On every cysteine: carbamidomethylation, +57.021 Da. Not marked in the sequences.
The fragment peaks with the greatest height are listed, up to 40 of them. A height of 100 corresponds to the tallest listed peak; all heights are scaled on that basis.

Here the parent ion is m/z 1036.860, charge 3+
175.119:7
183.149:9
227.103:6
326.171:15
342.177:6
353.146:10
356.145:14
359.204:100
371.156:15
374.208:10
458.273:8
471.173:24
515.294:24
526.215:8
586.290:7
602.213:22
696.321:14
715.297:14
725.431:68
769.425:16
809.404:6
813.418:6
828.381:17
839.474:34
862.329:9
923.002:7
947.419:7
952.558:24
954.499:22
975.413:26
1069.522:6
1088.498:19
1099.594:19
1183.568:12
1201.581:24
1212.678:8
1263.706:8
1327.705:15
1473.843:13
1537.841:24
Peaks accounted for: y1 (175.119), int. PE (227.103), int. LPD (326.171), y3-NH3 (342.177), int. PEE (356.145), y3 (359.204), int. PDGT (371.156), int. PYL (374.208), y4 (458.273), int. PEED (471.173), y5 (515.294), int. PYLPD (586.290), int. PEEDM (602.213), y7 (725.431), y14++ (769.425), b7 (828.381), y8 (839.474), y9 (952.558), y18++ (954.499), b9 (1088.498), y10 (1099.594), b10-H2O (1183.568), b10 (1201.581), y11 (1212.678), y12-CH4SO (1263.706), y12 (1327.705), y14-CH4SO (1473.843), y14 (1537.841)
Peptide: ILPEEDMPYLPDGTPIDIM(+15.99)LNPLGVPSR
Match probability: 0.99
Elemental formula: C139H222N32O44S2
Calculated monoisotopic mass: 3107.5559 Da
Share of listed intensity explained: 83%
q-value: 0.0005
Observed mass: 3107.558 Da
Residues whose order the peaks leave open: I1-M7, P8-Y9, P11-T14, P15-I16, P22-L23, P26-S27

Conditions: Sample details: organism: Bacillus subtilis; material: purified RNA polymerase complex; genotype: RNAP from helD and rpoE (delta) deletion strain; treatment: none (RNAP alone); extract: SEC-enriched crosslinked peptides; fraction: SEC fraction 5. Digestion enzyme: trypsin. The mass spectrometer was Orbitrap Fusion Lumos.